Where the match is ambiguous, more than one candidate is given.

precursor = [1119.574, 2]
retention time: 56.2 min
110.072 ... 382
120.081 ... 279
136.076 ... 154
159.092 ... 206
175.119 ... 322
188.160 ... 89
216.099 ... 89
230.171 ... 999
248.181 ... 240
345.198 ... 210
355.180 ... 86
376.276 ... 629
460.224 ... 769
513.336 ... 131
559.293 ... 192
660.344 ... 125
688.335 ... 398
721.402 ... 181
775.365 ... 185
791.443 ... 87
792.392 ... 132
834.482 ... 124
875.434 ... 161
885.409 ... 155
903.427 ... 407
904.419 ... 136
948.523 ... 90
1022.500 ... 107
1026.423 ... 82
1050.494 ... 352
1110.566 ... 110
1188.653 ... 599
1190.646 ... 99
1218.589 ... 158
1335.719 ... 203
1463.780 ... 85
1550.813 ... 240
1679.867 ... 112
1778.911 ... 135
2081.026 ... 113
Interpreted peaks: 175.119 is y1 | 721.402 is y6 | 834.482 is y7 | 1188.653 is y10 | 1335.719 is y11 | 1463.780 is y12 | 1550.813 is y13 | 1679.867 is y14 | 1778.911 is y15 | 345.198 is b1 | 460.224 is b2 | 559.293 is b3 | 688.335 is b4 | 775.365 is b5 | 903.427 is b6 | 1050.494 is b7 | 1218.589 is b9 | 885.409 is b6-H2O | 660.344 is a4 | 875.434 is a6 | 1022.500 is a7 | 1110.566 is parent-H2O(2+) | 216.099 is int SQ | 120.081 is imm F | 159.092 is imm W | 230.171 is whole tag
Proposed peptide: [TMT6plex]-DDVESQFPAWISQFLAR
Confidence in the match: 0.99
Alternative assignments: n/a
Chemical formula: C100[13C]4H153N24[15N]O30 | Monoisotopic mass: 2237.1320 Da | Backbone bonds with an ion: 11 of 16 | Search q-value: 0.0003 | Source protein: SUN domain-containing protein 2 (SUN2, Q9UH99) | Position in protein: 451-467 | Species: Homo sapiens | Neutral mass: 2237.133 Da | Order not fixed by the main ion series: P8-A9, S12-A16

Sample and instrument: The sample is from Homo sapiens. Sample conditions: run type: fraction series; material: synovial tissue; mixed groups: rheumatoid arthritis pools and osteoarthritis pools; extract: high pH reversed-phase peptide fraction. The digesting enzyme was trypsin. Fragmentation was carried out by HCD, with Q Exactive as the instrument.